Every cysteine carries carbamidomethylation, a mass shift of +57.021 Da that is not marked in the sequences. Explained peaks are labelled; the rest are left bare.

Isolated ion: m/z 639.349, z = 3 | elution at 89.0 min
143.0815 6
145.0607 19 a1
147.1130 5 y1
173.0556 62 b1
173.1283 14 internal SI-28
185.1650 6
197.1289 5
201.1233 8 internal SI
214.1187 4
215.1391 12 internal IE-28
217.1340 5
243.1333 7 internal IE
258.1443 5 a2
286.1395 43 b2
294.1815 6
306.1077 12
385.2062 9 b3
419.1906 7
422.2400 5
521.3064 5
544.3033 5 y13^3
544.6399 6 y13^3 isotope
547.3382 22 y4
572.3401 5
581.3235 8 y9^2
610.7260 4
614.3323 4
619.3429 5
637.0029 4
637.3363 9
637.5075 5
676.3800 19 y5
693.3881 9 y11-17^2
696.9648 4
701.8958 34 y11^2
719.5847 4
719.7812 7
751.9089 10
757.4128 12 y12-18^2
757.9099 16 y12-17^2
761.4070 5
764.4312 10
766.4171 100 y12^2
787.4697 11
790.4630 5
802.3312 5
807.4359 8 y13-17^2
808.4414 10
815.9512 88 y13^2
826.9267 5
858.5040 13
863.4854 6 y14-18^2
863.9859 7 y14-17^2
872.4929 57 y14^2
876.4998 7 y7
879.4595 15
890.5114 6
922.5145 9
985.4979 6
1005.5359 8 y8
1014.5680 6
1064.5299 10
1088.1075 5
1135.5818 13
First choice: [+43.0058]-ELVEQLRESIEMRLK
Probability: 0.99
PTMs: carbamylation on the N-terminus | Elemental formula: C81H142N24O27S | Theoretical neutral mass: 1915.0197 Da | Intensity explained: 70% | Bonds covered: 10 of 14 | From protein: Leucine-rich repeat and calponin homology domain-containing protein 1 (LRCH1, Q9Y2L9) | Protein positions: 581-595 | Protein's organism: Homo sapiens | Stretches of unproven order: Q5-L6, S9-I10, M12-L14

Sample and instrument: Species of origin: Homo sapiens. Sample conditions: strain: U2OS; treatment: hydroxyurea; time: 24 h; extract: His10-SUMO-2 conjugate purification (denaturing). Enzyme used for proteolysis: trypsin. Precursor fragmentation: HCD.